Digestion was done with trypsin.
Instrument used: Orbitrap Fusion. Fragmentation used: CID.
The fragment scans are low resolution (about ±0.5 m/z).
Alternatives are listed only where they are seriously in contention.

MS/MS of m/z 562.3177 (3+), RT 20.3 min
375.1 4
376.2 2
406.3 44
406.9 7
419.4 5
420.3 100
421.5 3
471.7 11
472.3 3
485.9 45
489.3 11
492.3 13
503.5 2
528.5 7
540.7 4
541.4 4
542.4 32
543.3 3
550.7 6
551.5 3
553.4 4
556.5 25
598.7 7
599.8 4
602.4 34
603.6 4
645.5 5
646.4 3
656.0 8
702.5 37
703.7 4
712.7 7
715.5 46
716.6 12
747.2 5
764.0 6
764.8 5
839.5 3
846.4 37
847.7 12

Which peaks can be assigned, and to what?
b6^2 at 420.3, y6 at 715.5, b7^2 at 485.9, y7 at 846.4, b5 at 702.5, y5 at 602.4, b8^2 at 542.4, p-H2O^3 at 556.5, y8^2 at 492.3, y6 13C at 716.6, y4 at 489.3, b10^2 at 656.0, b4 at 645.5, y5 13C at 603.6, b3-NH3 at 541.4, b6 at 839.5, b4 13C at 646.4

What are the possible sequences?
{"[TMT6plex]-LSQSGHMLLNLSR": "99%"}

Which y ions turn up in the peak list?
y4, y5, y6, y7 and y8.

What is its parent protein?
RANBP2-like and GRIP domain-containing protein 1 (RGPD1, P0DJD0), residues 343 to 355; the same sequence is also encoded elsewhere (other genes: 4).

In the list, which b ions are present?
b4, b5, b6, b7, b8 and b10.